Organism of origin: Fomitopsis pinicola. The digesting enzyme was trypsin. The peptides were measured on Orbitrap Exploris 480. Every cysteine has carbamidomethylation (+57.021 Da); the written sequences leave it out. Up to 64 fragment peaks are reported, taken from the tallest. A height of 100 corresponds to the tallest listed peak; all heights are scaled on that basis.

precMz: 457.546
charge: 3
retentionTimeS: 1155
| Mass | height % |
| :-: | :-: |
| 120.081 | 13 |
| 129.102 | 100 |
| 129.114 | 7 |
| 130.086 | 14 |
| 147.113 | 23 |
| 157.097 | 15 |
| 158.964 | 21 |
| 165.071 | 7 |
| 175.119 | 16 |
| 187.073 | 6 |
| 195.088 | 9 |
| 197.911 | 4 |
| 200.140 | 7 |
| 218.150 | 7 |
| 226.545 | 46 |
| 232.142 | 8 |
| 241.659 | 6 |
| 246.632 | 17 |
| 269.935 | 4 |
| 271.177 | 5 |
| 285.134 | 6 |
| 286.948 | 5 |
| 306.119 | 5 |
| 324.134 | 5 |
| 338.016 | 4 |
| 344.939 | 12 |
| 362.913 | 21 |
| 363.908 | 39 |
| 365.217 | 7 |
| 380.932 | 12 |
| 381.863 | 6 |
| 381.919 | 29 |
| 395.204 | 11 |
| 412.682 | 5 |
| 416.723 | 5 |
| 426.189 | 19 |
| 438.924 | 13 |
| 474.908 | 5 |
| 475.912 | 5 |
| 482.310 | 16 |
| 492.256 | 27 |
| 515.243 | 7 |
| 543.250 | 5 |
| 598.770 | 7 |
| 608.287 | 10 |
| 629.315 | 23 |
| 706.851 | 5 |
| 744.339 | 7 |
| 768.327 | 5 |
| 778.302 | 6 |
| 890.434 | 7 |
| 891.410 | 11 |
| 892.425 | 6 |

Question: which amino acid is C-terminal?
That is arginine (R).

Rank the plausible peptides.
GVEGHFDHPYGR
ID confidence: 99%

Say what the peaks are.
[(175.119, "y1"), (232.142, "y2"), (395.204, "y3"), (492.256, "y4"), (246.632, "y4^2"), (629.315, "y5"), (744.339, "y6"), (891.410, "y7"), (543.250, "y9^2"), (157.097, "b2"), (129.102, "a2"), (120.081, "imm. F"), (129.114, "imm. R")]

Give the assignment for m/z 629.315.
The signal at m/z 629.315 is annotated y5: the last 5 residues (HPYGR), charge 1+.

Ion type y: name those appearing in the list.
y1, y2, y3, y4, y5, y6, y7 and y9.

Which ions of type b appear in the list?
b2.